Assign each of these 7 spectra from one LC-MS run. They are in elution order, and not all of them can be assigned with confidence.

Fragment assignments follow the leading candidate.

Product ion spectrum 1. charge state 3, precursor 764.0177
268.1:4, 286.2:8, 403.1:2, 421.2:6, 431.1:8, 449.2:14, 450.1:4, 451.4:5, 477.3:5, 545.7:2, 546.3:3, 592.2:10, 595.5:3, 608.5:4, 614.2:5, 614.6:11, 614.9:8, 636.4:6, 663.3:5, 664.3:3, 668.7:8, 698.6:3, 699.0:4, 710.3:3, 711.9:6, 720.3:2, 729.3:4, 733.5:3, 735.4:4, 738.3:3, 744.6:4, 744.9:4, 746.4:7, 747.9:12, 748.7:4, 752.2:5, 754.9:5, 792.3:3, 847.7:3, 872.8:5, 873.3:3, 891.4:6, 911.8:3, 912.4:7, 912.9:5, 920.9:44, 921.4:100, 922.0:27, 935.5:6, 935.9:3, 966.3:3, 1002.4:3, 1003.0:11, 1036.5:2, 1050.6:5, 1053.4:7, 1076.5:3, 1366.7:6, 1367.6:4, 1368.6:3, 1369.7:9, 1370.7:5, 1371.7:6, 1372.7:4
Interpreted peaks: none
First choice: no confident match

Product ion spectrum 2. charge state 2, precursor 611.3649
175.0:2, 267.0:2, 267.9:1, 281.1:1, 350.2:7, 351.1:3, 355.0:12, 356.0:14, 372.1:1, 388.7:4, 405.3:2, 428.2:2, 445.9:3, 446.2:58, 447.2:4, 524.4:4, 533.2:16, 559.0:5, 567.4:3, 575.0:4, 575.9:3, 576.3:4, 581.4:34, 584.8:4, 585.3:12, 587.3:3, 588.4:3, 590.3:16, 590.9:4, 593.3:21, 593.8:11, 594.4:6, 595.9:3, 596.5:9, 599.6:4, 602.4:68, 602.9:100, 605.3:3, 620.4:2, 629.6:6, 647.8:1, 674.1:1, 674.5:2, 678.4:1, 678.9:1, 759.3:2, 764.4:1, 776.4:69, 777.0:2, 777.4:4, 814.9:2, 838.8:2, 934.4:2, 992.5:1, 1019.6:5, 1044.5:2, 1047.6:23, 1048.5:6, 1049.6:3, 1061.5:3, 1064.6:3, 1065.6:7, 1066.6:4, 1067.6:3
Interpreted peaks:
ion	m/z
b4	776.4
parent-H2O++	602.4
y4	446.2
b7	1047.6
b7 iso1	1048.5
a7	1019.6
y4 iso1	447.2
y1	175.0
b4-NH3	759.3
y6	674.5
y4-H2O	428.2
First choice: [+304.2071]-SRLDSAIR [55%]; alternatively anything else [45%]

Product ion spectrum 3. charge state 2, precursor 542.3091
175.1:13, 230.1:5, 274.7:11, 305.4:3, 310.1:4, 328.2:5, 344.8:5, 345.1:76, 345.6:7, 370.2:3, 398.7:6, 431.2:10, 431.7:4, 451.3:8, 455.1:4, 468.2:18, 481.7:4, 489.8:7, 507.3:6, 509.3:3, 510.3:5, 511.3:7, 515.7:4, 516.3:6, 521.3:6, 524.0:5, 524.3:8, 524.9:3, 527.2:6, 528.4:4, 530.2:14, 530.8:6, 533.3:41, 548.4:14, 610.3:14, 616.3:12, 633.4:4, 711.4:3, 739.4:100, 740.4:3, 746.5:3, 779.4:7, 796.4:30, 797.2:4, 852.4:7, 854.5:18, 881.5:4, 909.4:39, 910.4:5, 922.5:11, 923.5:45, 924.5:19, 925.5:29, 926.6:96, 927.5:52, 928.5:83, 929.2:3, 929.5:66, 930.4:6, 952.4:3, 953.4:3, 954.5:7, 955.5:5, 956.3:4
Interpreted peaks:
ion	m/z
b4	739.4
y3	345.1
parent-H2O++	533.3
b6	909.4
b5	796.4
b1	468.2
b3	610.3
y1	175.1
y6	616.3
a2	511.3
y5-H2O	527.2
b2-H2O	521.3
b6 iso1	910.4
y3-NH3	328.2
a4	711.4
b4 iso1	740.4
First choice: [+304.2071]-YAAEGIR [65%]; alternatively anything else [35%]

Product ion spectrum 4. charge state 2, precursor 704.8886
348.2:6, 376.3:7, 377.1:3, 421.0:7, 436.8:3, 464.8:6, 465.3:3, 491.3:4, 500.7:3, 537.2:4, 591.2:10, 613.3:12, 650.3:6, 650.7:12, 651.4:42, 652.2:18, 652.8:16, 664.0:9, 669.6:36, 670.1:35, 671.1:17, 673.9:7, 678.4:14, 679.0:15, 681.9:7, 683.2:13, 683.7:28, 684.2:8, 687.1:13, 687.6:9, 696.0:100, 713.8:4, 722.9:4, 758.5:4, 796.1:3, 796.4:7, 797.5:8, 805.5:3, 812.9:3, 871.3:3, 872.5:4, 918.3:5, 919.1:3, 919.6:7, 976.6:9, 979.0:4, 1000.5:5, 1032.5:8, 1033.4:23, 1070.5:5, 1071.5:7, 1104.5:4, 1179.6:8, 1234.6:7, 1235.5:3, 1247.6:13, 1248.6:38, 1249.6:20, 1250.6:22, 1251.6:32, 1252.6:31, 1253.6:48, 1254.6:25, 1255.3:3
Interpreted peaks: none
First choice: not identified

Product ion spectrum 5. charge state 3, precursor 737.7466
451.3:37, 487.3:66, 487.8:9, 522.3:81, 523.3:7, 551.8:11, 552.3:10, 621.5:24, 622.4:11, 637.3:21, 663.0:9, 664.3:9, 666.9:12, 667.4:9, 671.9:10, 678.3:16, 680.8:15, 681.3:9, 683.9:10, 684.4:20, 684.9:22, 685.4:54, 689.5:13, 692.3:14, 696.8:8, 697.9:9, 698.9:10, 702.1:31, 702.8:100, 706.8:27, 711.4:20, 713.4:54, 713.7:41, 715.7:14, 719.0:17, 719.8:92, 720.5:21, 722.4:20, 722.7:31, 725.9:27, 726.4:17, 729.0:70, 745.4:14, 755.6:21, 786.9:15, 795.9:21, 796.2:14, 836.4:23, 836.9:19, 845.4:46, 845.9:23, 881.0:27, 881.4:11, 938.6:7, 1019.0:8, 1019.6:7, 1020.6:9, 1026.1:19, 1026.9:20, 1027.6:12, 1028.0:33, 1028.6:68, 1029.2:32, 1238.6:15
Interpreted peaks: none
First choice: unassigned

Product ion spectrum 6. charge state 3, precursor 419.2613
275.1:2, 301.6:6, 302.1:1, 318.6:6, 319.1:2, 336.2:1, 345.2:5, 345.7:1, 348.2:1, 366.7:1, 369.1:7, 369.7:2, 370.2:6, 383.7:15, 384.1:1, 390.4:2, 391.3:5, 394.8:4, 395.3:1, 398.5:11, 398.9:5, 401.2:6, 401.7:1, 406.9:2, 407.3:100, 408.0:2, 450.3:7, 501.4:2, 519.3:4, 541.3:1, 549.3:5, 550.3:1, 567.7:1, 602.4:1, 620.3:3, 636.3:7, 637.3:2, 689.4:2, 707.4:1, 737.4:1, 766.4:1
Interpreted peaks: none
First choice: not identified

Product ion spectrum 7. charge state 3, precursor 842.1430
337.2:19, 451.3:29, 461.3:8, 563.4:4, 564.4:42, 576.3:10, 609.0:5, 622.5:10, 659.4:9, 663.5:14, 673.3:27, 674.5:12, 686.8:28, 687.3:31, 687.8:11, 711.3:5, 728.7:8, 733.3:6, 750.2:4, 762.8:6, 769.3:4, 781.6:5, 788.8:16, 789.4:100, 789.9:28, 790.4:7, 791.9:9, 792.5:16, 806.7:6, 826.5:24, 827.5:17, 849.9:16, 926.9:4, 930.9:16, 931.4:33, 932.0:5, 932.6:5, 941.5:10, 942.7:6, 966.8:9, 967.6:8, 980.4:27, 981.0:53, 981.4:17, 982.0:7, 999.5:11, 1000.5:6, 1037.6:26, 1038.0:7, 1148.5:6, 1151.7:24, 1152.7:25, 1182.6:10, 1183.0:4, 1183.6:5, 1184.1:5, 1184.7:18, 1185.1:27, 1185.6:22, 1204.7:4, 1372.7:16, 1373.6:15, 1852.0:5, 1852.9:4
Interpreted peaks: none
First choice: no peptide assigned

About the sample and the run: The sample material stems from Streptomyces formicae. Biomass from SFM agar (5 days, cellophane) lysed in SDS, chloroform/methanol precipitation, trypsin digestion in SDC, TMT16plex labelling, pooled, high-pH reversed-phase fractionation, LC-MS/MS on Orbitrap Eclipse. Cleavage enzyme: trypsin. Tandem mass spectra were obtained on Orbitrap Eclipse by means of CID fragmentation. Fragment tolerance: 0.5 m/z.